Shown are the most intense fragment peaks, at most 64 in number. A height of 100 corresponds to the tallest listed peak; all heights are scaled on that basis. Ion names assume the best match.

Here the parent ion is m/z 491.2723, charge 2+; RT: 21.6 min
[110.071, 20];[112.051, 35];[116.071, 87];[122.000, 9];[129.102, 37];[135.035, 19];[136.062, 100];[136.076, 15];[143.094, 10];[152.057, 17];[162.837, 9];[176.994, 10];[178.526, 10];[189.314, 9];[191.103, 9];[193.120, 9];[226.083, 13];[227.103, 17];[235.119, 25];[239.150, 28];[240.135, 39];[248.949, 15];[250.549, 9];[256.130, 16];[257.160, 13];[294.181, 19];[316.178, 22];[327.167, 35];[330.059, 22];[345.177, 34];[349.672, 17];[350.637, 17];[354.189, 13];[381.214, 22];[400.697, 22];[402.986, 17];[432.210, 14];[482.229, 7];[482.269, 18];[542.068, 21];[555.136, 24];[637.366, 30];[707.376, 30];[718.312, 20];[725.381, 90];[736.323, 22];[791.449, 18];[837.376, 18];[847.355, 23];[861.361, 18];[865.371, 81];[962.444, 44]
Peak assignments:
y(2)	191.10
b(2)-H2O	239.15
b(2)-NH3	240.14
PGT internal	256.13
b(2)	257.16
PPV internal	294.18
y(4)-H2O	327.17
y(4)	345.18
PPVS internal	381.21
y(5)	432.21
p-H2O++	482.27
b(6)	637.37
y(8)-H2O	707.38
y(8)	725.38
b(8)	791.45
Peptide call: KQPPVSPGTA
Reliability: 90%
Molecular formula: C43H72N12O14
Calculated monoisotopic mass: 980.5291 Da
Error: +1.0 ppm
Explained intensity: 32%
Bonds covered: 4 of 9
Protein: High mobility group protein HMG-I/HMG-Y (HMGA1, P17096)
Stretches of unproven order: K1-Q2, P3-V5, P7-G8, T9-A10

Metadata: The sample material stems from Homo sapiens. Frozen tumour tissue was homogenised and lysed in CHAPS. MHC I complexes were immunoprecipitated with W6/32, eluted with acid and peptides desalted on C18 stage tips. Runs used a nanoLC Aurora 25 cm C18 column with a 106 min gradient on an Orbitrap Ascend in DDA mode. Sample details: material: primary tumor tissue (rectum); clinical group: rectum adenocarcinoma; extract: HLA class I peptides (W6/32 immunoprecipitation). The spectra come from peptides that were not subjected to protease digestion. The mass spectrometer used for acquisition was Orbitrap Ascend.